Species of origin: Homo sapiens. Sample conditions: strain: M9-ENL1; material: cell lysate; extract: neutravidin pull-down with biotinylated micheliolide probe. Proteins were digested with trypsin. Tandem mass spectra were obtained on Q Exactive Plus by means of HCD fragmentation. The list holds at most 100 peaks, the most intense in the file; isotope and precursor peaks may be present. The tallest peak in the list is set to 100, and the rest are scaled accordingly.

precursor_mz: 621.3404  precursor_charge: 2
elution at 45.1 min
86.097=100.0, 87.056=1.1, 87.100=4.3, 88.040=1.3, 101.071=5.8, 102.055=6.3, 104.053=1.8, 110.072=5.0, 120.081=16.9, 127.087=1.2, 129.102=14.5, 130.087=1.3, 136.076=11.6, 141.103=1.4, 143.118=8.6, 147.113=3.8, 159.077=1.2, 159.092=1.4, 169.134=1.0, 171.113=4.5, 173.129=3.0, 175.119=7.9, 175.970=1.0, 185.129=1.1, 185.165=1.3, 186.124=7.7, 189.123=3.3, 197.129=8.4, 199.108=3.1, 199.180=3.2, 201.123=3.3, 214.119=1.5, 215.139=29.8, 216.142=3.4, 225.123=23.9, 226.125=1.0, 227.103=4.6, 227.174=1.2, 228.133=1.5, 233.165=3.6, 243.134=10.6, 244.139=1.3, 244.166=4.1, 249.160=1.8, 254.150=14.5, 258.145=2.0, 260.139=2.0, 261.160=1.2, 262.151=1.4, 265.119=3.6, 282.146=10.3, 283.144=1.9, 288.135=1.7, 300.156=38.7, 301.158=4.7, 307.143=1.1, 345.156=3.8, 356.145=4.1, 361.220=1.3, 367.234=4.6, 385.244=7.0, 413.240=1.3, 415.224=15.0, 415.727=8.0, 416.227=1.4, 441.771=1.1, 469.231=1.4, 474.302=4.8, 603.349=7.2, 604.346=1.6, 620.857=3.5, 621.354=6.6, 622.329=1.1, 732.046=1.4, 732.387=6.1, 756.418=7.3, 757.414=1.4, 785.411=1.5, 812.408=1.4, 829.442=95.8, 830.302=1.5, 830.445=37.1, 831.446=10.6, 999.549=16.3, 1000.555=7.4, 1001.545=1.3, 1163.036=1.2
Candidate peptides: {"ELGLPEELVSR": 0.99}
Formula: C54H92N14O19; Calculated mass: 1240.6663 Da; Mass error: -0.1 ppm; Share of listed intensity explained: 73%; Bond coverage: 9 of 10; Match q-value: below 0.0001; Source protein: GMP synthase [glutamine-hydrolyzing] (GMPS, P49915); Location: 425-435; Observed mass: 1240.666 Da; Order not fixed by the main ion series: E1-L2
Peaks accounted for:
- 175.119: y1
- 262.151: y2
- 361.220: y3
- 474.302: y4
- 603.349: y5
- 732.387: y6
- 829.442: y7
- 415.224: y7^2
- 999.549: y9
- 243.134: b2
- 300.156: b3
- 413.240: b4
- 244.139: y2-H2O
- 812.408: y7-NH3
- 225.123: b2-H2O
- 282.146: b3-H2O
- 102.055: a1
- 215.139: a2
- 385.244: a4
- 143.118: int LG-CO
- 171.113: int LG
- 199.108: int PE-CO
- 227.103: int PE
- 356.145: int PEE
- 469.231: int LPEE
- 86.097: imm(L/I)
- 87.100: imm(L/I) isotope
- 216.142: a2 isotope
- 226.125: b2-H2O isotope
- 301.158: b3 isotope
- 415.727: y7^2 isotope
- 416.227: y7^2 2nd isotope
- 830.445: y7 isotope
- 831.446: y7 2nd isotope
- 1000.555: y9 isotope